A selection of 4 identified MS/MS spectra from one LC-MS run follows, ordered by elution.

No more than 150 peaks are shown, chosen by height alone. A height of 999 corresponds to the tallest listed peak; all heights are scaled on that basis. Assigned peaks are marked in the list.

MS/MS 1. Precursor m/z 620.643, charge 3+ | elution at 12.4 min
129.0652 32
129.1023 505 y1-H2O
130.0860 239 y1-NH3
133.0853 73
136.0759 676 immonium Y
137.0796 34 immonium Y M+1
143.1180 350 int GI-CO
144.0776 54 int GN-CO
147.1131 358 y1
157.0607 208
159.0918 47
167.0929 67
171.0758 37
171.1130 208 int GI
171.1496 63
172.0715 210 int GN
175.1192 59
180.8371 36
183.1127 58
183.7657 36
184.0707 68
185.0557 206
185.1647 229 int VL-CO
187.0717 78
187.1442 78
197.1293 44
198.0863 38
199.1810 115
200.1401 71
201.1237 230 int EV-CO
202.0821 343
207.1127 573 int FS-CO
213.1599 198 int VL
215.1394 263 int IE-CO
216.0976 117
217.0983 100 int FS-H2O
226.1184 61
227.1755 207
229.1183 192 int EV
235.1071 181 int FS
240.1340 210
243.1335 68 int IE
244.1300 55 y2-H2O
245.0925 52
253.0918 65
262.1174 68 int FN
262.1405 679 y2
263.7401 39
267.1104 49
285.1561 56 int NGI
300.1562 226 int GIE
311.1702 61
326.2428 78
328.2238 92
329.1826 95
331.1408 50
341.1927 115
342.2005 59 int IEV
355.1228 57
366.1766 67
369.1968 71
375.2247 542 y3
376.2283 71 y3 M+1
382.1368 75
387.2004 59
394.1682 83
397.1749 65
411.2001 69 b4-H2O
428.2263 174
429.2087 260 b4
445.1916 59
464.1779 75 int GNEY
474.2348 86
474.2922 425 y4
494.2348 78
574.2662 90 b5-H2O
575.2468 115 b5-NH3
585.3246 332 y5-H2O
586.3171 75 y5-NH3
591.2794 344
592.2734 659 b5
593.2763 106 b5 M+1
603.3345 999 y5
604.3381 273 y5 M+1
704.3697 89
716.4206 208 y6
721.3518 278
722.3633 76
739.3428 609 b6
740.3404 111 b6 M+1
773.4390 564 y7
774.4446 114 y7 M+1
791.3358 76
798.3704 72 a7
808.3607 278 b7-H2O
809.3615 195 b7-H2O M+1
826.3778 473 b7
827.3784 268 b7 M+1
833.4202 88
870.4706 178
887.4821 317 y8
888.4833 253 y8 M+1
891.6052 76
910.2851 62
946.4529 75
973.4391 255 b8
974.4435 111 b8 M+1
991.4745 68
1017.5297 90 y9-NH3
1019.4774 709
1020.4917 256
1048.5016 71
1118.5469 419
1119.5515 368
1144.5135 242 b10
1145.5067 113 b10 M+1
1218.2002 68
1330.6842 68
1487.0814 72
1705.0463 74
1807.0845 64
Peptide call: KGNEYFSFNGIEVLDK, probability 99%
Mods: none
Theoretical neutral mass: 1858.9101 Da
Bond coverage: 12 of 15
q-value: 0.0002

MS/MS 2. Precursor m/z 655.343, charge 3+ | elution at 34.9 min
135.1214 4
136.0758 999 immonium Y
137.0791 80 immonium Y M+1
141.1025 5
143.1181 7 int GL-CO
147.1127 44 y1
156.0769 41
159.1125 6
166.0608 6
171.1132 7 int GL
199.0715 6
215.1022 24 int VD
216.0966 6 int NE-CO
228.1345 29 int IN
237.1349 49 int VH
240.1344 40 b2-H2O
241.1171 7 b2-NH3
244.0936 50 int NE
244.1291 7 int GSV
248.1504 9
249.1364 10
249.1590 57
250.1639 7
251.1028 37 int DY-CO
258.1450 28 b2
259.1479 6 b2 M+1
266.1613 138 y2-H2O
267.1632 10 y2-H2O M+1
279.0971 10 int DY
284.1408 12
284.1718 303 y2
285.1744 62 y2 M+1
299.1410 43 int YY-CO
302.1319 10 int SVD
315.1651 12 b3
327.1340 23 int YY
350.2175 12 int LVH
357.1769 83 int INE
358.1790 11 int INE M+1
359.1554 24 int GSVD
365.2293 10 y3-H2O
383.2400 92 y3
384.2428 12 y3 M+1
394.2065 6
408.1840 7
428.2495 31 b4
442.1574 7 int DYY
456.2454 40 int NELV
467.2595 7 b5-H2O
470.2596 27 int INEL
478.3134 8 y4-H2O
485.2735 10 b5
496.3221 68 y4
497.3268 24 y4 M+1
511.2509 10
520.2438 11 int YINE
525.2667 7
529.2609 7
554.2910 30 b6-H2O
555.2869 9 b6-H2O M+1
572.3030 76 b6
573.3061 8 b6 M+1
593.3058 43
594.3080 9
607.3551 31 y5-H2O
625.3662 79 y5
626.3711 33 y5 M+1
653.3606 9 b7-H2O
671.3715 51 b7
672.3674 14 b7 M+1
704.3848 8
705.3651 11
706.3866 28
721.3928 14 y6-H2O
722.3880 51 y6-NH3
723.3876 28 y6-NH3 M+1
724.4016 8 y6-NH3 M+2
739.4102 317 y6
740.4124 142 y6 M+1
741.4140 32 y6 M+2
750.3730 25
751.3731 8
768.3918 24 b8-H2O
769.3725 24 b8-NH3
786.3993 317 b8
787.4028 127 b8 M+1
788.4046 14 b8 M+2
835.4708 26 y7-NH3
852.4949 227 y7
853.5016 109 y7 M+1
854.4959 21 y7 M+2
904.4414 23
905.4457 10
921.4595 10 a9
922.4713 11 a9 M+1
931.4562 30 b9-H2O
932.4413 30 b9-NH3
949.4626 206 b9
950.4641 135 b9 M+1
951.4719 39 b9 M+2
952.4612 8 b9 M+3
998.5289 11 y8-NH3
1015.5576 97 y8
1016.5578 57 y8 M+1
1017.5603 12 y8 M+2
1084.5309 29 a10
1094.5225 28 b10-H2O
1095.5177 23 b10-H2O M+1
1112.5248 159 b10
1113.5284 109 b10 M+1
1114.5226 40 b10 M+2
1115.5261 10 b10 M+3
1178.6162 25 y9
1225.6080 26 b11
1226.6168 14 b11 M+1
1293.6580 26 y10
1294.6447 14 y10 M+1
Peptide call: KEGLGSVDYYINELVHK, probability 99%
Mods: none
Theoretical neutral mass: 1963.0051 Da
Bond coverage: 15 of 16
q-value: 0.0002

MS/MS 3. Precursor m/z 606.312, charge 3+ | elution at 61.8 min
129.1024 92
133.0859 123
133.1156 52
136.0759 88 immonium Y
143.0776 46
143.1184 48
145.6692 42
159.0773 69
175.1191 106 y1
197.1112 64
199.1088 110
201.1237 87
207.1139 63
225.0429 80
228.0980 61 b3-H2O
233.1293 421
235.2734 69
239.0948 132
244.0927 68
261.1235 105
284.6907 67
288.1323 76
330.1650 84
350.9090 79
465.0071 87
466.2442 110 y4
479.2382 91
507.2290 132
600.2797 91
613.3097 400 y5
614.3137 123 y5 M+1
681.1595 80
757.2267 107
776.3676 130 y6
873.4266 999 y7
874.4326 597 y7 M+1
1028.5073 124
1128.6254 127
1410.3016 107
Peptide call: SSANSITAVLPYFGYAR, probability 90%
Mods: none
Theoretical neutral mass: 1815.9155 Da
Bond coverage: 5 of 16
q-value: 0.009

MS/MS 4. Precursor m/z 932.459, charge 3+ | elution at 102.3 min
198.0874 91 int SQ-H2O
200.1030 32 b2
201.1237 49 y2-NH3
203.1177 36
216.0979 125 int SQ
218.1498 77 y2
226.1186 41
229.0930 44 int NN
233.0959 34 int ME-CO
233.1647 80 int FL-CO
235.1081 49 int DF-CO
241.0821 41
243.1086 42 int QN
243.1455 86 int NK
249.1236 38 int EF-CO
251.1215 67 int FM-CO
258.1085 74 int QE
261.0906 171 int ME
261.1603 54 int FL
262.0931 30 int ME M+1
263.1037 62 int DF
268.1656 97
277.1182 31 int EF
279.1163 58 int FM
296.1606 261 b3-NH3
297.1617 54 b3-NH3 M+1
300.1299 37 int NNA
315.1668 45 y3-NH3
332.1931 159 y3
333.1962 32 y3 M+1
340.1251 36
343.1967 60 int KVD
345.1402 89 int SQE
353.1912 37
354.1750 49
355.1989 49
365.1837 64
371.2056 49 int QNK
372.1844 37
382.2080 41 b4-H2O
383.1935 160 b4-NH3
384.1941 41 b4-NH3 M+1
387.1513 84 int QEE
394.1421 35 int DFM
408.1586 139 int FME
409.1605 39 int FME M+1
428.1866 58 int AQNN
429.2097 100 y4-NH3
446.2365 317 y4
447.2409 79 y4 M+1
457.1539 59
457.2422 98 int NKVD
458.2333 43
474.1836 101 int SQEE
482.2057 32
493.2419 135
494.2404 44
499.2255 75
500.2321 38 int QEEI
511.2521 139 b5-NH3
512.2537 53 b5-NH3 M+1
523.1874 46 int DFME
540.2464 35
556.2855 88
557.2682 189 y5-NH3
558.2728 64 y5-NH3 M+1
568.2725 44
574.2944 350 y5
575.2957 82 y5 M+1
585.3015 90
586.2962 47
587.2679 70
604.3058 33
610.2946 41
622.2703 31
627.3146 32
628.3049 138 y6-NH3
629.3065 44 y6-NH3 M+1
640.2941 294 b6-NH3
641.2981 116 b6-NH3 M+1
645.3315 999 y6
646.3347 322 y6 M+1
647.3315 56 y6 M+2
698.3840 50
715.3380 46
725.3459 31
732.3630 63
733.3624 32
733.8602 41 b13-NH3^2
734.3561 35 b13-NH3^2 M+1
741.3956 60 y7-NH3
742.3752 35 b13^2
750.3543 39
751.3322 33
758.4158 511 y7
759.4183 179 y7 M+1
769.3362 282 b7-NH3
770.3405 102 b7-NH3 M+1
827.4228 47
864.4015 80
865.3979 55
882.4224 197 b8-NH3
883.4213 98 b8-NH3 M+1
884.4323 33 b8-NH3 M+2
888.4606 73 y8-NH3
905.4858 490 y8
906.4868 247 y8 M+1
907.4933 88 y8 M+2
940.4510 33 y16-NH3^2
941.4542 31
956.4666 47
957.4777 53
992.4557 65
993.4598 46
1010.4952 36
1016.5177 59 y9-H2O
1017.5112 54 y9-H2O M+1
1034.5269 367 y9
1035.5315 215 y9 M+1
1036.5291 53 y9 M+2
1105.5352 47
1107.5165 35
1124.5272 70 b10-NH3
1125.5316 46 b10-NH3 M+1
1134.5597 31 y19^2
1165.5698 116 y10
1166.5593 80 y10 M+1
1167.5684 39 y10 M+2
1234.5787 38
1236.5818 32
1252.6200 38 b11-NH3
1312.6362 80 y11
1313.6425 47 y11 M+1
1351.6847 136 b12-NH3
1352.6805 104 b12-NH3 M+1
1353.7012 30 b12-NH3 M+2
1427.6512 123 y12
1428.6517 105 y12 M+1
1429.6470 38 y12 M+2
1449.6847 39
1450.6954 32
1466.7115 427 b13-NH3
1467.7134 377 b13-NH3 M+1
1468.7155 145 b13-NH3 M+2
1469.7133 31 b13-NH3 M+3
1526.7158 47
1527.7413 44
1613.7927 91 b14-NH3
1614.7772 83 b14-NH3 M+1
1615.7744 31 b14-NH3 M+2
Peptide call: QALSQEEIQNKVDFMEFLAQNNAK, probability 99%
Mods: none
Theoretical neutral mass: 2794.3596 Da
Bond coverage: 13 of 23
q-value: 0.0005

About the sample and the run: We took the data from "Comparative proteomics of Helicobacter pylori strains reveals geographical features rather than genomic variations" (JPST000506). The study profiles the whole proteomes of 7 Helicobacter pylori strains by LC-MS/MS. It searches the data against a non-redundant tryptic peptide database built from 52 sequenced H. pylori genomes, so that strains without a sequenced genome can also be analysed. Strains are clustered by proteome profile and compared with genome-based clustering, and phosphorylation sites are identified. The sample: organism: Helicobacter pylori. Enzyme: trypsin.